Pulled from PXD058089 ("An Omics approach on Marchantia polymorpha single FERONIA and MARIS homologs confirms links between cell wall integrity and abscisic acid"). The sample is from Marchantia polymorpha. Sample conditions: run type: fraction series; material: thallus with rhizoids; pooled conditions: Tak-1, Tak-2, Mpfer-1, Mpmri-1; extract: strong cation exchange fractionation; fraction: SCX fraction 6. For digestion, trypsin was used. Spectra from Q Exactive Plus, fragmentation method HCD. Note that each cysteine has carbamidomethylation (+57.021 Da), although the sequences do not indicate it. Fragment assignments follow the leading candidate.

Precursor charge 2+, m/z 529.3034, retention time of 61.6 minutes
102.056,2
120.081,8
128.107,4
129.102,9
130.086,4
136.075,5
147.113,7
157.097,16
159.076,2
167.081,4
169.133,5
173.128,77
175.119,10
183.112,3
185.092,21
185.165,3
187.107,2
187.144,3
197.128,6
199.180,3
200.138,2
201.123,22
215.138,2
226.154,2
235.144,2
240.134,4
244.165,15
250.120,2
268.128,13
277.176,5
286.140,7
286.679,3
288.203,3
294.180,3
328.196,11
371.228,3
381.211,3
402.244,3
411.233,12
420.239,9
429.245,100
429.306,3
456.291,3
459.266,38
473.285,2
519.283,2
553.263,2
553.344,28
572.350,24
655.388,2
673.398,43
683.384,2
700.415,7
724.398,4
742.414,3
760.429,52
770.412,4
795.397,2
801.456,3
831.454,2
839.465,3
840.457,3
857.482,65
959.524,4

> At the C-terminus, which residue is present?
R = arginine.

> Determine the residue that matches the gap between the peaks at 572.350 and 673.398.
It works out to 101.048, which fits threonine (T) (residue mass 101.048).

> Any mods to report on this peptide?
No modification to report.

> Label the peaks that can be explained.
int PS-28 (157.10), int PS-18 (167.08), a2 (173.13), y1 (175.12), b2-18 (183.11), int PS (185.09), int TI-28 (187.14), int TI-18 (197.13), b2 (201.12), int TI (215.14), int PST-18 (268.13), int PST (286.14), y5^2 (286.68), y2 (288.20), y6-18^2 (328.20), y3 (402.24), y8-18^2 (420.24), y8^2 (429.25), y4 (459.27), y5 (572.35), y6-18 (655.39), y6 (673.40), y7-18 (742.41), y7 (760.43), y8-18 (839.47), y8-17 (840.46), y8 (857.48)

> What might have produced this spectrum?
SLPSTIGNLR, probability 99%

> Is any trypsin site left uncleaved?
Missed cleavages: none.

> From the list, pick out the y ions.
y1, y2, y3, y4, y5, y6, y7 and y8.